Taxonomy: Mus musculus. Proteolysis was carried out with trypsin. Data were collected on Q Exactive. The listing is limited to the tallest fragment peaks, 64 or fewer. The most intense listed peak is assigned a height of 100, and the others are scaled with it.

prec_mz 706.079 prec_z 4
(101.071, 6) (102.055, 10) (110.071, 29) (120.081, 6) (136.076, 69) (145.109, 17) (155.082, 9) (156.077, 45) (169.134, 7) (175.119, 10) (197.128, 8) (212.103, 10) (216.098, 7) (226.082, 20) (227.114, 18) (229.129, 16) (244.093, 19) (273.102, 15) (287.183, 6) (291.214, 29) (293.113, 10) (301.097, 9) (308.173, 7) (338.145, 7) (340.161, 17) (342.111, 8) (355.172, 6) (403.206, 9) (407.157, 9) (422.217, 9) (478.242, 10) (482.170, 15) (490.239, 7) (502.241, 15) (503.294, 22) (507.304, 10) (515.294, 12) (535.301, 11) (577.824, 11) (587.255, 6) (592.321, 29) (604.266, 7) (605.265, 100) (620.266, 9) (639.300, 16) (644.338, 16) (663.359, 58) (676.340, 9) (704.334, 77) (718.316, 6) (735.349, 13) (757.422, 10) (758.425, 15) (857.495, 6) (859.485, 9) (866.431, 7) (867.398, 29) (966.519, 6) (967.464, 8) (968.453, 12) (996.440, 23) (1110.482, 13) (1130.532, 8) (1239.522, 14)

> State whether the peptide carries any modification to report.
Yes, this peptide has an iTRAQ 4-plex tag on the N-terminus.

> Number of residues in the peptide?
A total of 24 residues.

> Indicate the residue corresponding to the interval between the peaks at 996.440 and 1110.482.
A difference of 114.042 is observed; it matches asparagine (N), residue mass 114.043.

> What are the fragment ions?
y_1 (156.077) | y_2 (227.114) | y_3 (355.172) | y_4 (502.241) | y_5 (639.300) | y_7 (866.431) | y_9 (1130.532) | y_13++ (735.349) | b_3 (403.206) | b_4 (490.239) | b_5 (605.265) | b_6 (704.334) | b_7 (867.398) | b_8 (996.440) | b_9 (1110.482) | b_10 (1239.522) | y_3-NH3 (338.145) | b_5-H2O (587.255) | a_6 (676.340) | internal-PG (155.082) | internal-PGG (212.103) | internal-TN (216.098) | internal-EN-H2O (226.082) | internal-EN (244.093) | internal-YE (293.113) | internal-PGGQ (340.161) | internal-YEN (407.157) | Imm-Q (101.071) | Imm-E (102.055) | Imm-H (110.071) | Imm-F (120.081) | Imm-Y (136.076) | whole tag (145.109)

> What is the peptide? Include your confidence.
- [+144.1021]-SGNSDVYENEIPGGQYTNLHFQAH, probability 0.99